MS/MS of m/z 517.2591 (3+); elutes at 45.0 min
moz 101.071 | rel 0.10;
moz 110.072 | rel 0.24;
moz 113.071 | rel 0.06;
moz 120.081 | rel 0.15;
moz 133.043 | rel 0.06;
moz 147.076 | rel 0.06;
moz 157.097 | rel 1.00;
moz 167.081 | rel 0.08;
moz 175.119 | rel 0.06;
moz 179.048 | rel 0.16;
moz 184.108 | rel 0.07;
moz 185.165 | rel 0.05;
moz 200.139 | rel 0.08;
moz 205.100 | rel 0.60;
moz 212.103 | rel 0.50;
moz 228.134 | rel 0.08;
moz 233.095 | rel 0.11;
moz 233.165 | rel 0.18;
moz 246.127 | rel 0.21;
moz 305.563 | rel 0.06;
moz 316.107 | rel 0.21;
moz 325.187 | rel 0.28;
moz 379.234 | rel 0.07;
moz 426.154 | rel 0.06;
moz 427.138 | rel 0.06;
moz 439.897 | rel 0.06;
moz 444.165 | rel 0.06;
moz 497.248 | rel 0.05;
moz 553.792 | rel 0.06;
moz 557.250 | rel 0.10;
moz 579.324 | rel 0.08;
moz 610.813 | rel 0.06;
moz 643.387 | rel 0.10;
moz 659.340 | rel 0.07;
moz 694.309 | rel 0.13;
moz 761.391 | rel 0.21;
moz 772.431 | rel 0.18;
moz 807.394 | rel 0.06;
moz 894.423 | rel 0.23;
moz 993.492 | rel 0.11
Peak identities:
179.048  y1+
316.107  y2+
444.165  y3+
557.250  y4+
694.309  y5+
807.394  y6+
894.423  y7+
610.813  y10++
659.340  y11++
439.897  y11+++
233.095  b2+
426.154  y3-H2O+
427.138  y3-NH3+
205.100  a2+
325.187  internal-PNL
101.071  imm(Q)
110.072  imm(H)
133.043  imm(C(cam))
Putative peptide: TMPNLVSLHLQHC(+57.02), probability 0.99
Mods: carbamidomethylation on C13; Formula: C66H108N20O19S2; Explained intensity: 43%; Backbone bonds with an ion: 9 of 12; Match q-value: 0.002; Protein: Chondroadherin (Chad, O55226); Organism: Mus musculus; Neutral mass: 1548.755 Da

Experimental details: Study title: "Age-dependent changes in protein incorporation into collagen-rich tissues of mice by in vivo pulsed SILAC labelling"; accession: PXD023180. The biological material was derived from Mus musculus. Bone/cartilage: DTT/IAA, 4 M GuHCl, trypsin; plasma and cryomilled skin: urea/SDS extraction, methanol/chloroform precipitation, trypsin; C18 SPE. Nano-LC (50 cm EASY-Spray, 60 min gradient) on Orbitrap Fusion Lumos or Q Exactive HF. The sample: treatment: pulsed SILAC heavy lysine diet. The peptides come from proteins digested with trypsin. Dissociation method: HCD.